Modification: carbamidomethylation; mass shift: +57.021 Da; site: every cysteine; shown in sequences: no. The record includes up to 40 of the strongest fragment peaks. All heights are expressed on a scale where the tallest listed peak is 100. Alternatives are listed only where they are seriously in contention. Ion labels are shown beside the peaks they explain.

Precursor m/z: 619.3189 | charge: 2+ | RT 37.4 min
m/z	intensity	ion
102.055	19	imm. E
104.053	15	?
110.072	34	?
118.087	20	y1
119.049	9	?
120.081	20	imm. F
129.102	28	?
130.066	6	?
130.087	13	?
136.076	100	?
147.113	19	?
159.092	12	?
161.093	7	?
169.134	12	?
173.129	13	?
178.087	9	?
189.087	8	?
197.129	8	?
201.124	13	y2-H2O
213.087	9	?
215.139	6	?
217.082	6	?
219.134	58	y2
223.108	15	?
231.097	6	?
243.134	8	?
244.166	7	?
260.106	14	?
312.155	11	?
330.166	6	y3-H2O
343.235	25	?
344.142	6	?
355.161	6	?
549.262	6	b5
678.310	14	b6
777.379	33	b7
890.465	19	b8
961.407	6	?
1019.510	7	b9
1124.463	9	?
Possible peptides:
1. TGFKDEVLETV (0.99)
Precursor error: -0.4 ppm
Matched intensity: 34%
Cleavages seen: 6 of 10
Protein match: Small ribosomal subunit protein eS1A (RPS1A, P33442)
Location: 245-255
Precursor neutral mass: 1236.623 Da

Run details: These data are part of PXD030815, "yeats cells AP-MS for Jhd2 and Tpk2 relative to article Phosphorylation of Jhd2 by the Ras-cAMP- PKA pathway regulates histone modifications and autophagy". Organism: Saccharomyces cerevisiae. Conditions of this sample: material: affinity-purified protein complexes from cell lysate; medium: YPD rich medium; time: grown to OD600 1.0; extract: anti-FLAG or IgG bead affinity purification, on-bead trypsin digest. enzyme=trypsin. Setup: Q Exactive HF, HCD.